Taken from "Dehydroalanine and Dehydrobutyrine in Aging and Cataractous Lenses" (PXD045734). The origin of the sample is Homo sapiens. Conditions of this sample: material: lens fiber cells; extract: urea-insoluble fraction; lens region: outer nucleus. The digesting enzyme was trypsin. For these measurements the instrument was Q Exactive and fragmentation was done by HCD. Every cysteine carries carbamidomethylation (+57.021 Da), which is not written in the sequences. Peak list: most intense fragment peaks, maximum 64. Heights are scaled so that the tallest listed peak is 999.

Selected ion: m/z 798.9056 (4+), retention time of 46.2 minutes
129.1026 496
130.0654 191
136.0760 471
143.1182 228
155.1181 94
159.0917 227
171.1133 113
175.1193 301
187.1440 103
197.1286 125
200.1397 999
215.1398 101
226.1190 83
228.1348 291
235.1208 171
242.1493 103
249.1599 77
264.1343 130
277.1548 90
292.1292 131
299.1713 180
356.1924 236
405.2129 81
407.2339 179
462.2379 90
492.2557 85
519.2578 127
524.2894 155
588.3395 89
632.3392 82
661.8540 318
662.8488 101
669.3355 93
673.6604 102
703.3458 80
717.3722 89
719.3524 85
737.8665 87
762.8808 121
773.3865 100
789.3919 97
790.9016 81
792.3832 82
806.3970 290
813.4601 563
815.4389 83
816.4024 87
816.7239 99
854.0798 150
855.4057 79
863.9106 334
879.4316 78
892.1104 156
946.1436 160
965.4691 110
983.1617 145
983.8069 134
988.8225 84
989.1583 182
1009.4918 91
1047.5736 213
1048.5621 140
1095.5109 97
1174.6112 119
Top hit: unidentified
Observed mass: 3191.593 Da